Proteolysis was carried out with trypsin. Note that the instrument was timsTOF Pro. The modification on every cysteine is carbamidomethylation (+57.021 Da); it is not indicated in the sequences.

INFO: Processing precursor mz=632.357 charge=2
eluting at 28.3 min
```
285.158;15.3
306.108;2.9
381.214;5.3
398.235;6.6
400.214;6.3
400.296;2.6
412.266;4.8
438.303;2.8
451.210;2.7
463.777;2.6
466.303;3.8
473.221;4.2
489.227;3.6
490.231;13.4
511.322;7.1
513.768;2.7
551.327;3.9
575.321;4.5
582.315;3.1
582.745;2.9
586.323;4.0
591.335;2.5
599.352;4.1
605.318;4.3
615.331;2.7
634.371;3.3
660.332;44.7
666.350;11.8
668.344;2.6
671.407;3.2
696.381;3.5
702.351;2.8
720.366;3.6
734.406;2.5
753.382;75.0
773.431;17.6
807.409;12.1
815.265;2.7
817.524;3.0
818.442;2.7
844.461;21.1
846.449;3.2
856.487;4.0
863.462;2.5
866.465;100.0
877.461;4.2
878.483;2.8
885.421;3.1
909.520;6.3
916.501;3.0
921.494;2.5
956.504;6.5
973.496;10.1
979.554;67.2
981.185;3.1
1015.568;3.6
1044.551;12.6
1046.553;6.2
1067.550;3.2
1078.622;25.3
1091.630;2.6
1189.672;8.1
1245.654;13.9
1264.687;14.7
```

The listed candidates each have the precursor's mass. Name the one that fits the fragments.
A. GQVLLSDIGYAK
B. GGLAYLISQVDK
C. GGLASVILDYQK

The peptide is GQVLLSDIGYAK (A). b and y ion matches: 11 for A, 1 for B and 3 for C.

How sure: 0.99
Peak annotations:
y8: 866.47
y7: 753.38
y9: 979.55
y10: 1078.62
b3: 285.16
y6: 666.35
y11-NH3: 1189.67
b5: 511.32
b4: 398.24
b10: 1046.55
y3: 381.21
y5: 551.33